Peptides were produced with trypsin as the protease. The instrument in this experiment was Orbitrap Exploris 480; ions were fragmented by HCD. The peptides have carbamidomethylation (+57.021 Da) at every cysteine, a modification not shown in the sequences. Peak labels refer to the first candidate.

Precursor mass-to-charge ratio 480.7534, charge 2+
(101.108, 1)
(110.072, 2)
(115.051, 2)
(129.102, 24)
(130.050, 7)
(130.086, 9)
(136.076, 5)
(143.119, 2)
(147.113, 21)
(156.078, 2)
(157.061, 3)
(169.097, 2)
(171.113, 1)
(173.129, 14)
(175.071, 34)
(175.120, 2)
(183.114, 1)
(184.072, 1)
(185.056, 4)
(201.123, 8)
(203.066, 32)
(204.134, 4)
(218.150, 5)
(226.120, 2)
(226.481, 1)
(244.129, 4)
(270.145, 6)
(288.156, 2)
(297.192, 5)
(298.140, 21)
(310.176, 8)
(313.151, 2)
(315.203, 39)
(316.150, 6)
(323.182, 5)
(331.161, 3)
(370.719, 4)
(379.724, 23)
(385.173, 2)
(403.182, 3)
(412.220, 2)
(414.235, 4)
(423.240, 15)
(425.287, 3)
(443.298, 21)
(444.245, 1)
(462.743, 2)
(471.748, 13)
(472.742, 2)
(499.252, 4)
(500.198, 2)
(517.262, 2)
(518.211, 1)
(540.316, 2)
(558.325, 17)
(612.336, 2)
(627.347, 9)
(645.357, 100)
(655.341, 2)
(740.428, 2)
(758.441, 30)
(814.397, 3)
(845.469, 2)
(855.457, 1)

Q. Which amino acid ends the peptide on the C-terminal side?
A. The residue is lysine (K).

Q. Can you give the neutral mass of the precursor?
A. Mass (neutral) 959.492 Da, computed as (m/z − 1.00728) × 2.

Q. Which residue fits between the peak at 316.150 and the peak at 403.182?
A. Spacing 87.032 -> serine (S), residue mass 87.032.

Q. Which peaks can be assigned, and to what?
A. 147.113: y1; 218.150: y2; 315.203: y3; 443.298: y4; 558.325: y5; 645.357: y6; 323.182: y6 2+; 758.441: y7; 379.724: y7 2+; 845.469: y8; 423.240: y8 2+; 203.066: b2; 316.150: b3; 403.182: b4; 518.211: b5; 814.397: b8; 129.102: y1-H2O; 130.086: y1-NH3; 201.123: y2-NH3; 297.192: y3-H2O; 425.287: y4-H2O; 540.316: y5-H2O; 627.347: y6-H2O; 740.428: y7-H2O; 370.719: y7-H2O 2+; 414.235: y8-H2O 2+; 185.056: b2-H2O; 298.140: b3-H2O; 385.173: b4-H2O; 500.198: b5-H2O; 175.071: a2; 288.156: a3; 471.748: precursor-H2O 2+; 169.097: internal PA; 244.129: internal DK; 313.151: internal SDK-H2O; 331.161: internal SDK; 412.220: internal DKPA; 444.245: internal LSDK; 101.108: immonium K

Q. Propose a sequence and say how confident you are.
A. DSLSDKPAK
Probability correct: 0.99

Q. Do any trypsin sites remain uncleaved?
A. Missed sites: 0.

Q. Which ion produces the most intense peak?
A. m/z 645.357 is due to y6, that is, the last 6 residues (SDKPAK), charge 1+.

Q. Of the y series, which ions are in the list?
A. y1, y2, y3, y4, y5, y6, y7 and y8.